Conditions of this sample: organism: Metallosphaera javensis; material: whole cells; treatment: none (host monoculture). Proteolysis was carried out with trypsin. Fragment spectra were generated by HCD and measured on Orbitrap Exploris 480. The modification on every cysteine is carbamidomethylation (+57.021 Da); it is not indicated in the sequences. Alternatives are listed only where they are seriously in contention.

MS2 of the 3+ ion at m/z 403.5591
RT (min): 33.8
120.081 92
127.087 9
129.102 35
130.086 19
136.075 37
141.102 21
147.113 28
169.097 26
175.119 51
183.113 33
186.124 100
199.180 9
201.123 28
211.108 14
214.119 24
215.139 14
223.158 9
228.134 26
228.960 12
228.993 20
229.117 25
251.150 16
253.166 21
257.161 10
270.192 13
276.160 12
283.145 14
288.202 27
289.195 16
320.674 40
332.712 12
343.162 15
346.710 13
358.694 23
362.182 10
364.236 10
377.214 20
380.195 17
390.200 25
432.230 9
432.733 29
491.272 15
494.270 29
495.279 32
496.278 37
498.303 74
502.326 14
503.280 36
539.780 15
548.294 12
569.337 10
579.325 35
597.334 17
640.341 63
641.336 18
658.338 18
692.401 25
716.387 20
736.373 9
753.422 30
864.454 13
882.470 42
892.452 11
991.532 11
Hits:
1. LNVEIHLNT(fo)K 0.90
Elemental formula: C53H89N15O17
Explained intensity: 34%
Bonds covered: 9 of 9
Residues the ladder does not order: none
Fragment annotation: 129.102 = y1-18 | 130.086 = y1-17 | 147.113 = y1 | 211.108 = b2-17 | 228.134 = b2 | 276.160 = y2 | 320.674 = y5^2+ | 343.162 = int. NVE | 362.182 = int. EIH-18 | 364.236 = int. IHL | 377.214 = y6^2+ | 380.195 = int. EIH | 390.200 = y3 | 432.733 = y7-18^2+ | 491.272 = y8^2+ | 503.280 = y4 | 539.780 = y9-17^2+ | 548.294 = y9^2+ | 569.337 = b5 | 640.341 = y5 | 753.422 = y6 | 864.454 = y7-18 | 882.470 = y7